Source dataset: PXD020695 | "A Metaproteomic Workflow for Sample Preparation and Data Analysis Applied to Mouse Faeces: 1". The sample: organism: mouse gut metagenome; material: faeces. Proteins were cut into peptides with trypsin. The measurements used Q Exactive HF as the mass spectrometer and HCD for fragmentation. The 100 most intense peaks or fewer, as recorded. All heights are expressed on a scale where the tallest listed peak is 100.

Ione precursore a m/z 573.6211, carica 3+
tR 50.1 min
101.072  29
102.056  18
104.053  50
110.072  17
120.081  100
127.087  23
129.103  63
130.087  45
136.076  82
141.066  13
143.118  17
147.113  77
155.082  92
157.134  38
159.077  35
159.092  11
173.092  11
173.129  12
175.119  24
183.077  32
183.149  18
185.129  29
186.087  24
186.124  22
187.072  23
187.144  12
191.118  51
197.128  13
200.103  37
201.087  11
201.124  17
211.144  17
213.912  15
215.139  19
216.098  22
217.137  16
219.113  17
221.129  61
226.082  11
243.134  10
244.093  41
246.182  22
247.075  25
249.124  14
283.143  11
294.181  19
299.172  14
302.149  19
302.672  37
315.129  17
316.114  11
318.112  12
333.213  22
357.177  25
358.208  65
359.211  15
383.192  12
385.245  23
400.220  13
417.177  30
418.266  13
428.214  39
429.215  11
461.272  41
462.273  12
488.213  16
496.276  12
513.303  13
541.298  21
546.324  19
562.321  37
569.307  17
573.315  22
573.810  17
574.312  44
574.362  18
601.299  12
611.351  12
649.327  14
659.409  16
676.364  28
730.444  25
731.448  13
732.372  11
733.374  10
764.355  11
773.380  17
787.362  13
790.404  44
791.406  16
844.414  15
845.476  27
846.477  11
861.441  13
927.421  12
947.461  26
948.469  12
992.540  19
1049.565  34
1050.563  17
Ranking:
#1 LANEIMDAANNTGASVK (prob. 99%)
Mods: none
Chemical formula: C70H119N21O27S
Theoretical neutral mass: 1717.8305 Da
Error: +6.4 ppm
Share of listed intensity explained: 32%
Cleavages seen: 13 of 16
Annotation: y1 147.11, y1-H2O 129.10, immonium M 104.05, y1-NH3 130.09, y8 790.40, y5 461.27, b4 428.21, a2 157.13, y6 562.32, b2 185.13, y7 676.36, internal NEI 357.18, y2 246.18, internal GAS 216.10, y3 333.21, b5 541.30, immonium E 102.06, internal ANE 315.13, y8-NH3 773.38, y8 isotope 791.41, y9-NH3 844.41, b3 299.17, a4 400.22, a5 513.30, b7 787.36, y9 861.44, internal MDA 318.11, y5 isotope 462.27, b4 isotope 429.22